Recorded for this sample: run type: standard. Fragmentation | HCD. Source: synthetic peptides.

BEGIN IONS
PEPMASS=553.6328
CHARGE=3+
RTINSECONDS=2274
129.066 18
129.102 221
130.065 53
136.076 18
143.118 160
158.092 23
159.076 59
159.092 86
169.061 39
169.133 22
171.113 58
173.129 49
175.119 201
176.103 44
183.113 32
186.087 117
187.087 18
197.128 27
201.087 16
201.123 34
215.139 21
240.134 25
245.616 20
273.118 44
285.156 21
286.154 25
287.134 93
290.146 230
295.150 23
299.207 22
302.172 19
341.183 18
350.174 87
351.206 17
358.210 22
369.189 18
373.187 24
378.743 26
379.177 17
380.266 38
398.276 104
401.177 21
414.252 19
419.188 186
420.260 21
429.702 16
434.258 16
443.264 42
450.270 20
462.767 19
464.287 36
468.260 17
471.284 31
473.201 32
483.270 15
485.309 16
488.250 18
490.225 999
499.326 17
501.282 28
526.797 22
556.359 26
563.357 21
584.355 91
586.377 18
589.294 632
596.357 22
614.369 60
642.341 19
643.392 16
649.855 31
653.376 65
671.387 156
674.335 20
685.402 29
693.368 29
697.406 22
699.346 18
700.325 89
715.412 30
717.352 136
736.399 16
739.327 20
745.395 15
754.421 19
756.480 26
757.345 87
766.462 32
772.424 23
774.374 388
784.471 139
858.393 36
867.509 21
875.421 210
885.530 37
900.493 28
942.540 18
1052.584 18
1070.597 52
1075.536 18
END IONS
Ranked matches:
1. GIKVWSLTGQVAEDR [99%]
Modifications: none | Error: -1.3 ppm | Explained intensity: 82% | Backbone bonds with an ion: 13 of 14 | Stretches of unproven order: G1-I2
Marked peaks:
143.12 a2
158.09 y1-NH3
159.08 TG internal
159.09 immonium W
171.11 b2
173.13 SL-CO internal
175.12 y1
183.11 SL-H2O internal
186.09 GQ internal
197.13 LT-H2O internal
201.09 AE internal
201.12 SL internal
215.14 LT internal
245.62 y4(2+)
273.12 y2-NH3
285.16 GQV internal
286.15 VW internal
287.13 TGQ internal
290.15 y2
295.15 y5(2+)
299.21 b3
302.17 SLT internal
350.17 y6-H2O(2+)
373.19 VWS internal
379.18 y7-NH3(2+)
380.27 b4-H2O
398.28 b4
401.18 y3-H2O
414.25 KVW internal
419.19 y3
429.70 y8-NH3(2+)
434.26 b8-H2O(2+)
443.26 b8(2+)
462.77 b9-H2O(2+)
473.20 y4-NH3
488.25 WSLT internal
490.23 y4
501.28 KVWS internal
526.80 b10-H2O(2+)
556.36 a5
584.36 b5
589.29 y5
643.39 a6
653.38 b6-H2O
671.39 b6
699.35 y6-H2O
700.33 y6-NH3
717.35 y6
756.48 a7
757.35 y7-NH3
766.46 b7-H2O
774.37 y7
784.47 b7
858.39 y8-NH3
867.51 b8-H2O
875.42 y8
942.54 b9
1052.58 b10-H2O
1070.60 b10
1075.54 y10